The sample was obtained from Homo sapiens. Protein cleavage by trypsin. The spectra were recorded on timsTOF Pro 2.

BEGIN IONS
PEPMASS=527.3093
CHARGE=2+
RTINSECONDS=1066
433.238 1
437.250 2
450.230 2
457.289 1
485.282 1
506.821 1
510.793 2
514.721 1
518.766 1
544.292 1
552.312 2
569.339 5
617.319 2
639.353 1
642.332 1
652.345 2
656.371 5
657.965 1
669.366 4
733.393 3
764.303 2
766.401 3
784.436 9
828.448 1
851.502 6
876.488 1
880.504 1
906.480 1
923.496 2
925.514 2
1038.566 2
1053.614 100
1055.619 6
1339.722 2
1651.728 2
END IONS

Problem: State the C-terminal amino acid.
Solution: R = arginine.

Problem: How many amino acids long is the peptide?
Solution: 9 amino acid residues.

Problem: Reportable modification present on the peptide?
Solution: Nope.

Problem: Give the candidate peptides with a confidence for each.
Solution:
* IRQSPSPLR - 99%

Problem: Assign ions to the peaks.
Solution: 457.289 is a4, 485.282 is b4, 552.312 is y5-NH3, 569.339 is y5, 652.345 is b6-NH3, 656.371 is y6, 669.366 is b6, 784.436 is y7, 923.496 is y8-NH3, 1053.614 is precursor

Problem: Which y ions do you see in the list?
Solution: y5, y6 and y7.

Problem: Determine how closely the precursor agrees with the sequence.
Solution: With a calculated m/z of 527.3118, the error comes to -4.8 ppm.

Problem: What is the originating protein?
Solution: PDZ and LIM domain protein 2 (PDLIM2, Q96JY6), residues 69 to 77.